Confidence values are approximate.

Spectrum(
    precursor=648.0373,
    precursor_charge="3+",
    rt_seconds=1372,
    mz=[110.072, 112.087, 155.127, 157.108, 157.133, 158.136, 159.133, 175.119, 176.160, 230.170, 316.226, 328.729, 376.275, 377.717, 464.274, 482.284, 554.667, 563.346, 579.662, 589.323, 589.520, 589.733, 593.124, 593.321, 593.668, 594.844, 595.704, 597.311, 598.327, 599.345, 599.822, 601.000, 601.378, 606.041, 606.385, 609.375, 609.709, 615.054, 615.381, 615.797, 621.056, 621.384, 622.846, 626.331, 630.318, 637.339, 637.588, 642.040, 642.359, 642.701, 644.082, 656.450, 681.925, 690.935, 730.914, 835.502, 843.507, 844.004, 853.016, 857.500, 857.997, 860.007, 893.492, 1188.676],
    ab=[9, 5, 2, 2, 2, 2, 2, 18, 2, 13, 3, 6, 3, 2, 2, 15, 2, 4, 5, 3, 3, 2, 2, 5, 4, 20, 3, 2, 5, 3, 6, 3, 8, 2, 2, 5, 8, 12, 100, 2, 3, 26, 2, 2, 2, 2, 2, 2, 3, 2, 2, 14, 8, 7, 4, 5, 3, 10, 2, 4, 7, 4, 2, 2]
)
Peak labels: 110.072 [immonium H] | 112.087 [immonium R-NH3] | 157.108 [y1-H2O+] | 175.119 [y1+] | 230.170 [cleaved tag] | 328.729 [b2-H3PO4++] | 377.717 [b2++] | 464.274 [y4-H2O+] | 482.284 [y4+] | 594.844 [y8++] | 597.311 [y5+] | 615.381 [prec-H3PO4+++] | 642.040 [prec-H2O+++] | 642.359 [prec-NH3+++] | 656.450 [b2-H3PO4+] | 681.925 [b6-H3PO4++] | 730.914 [b6++] | 835.502 [b9-H3PO4++] | 1188.676 [y8+]
Candidate: (+229.16)-K(+229.16)S(+79.97)PHK(+229.16)DLGHR - 0.90
Calculated monoisotopic mass: 1941.0918 Da | Precursor error: -0.9 ppm | Share of listed intensity explained: 55% | Bond coverage: 4 of 9 | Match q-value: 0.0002 | From protein: UBX domain-containing protein 7 (Ubxn7, Q6P5G6) | Residues: 327-336 | Taxon: Mus musculus | Precursor neutral mass: 1941.090 Da | Residues the ladder does not order: K1-S2, P3-K5, L7-H9

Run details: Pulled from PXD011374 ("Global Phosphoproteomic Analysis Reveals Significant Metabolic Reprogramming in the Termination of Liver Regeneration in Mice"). The sample is from Mus musculus. Sample conditions: material: liver; extract: phosphopeptides (IMAC enrichment). For digestion, trypsin was used. Spectra from Q Exactive Plus, fragmentation method HCD.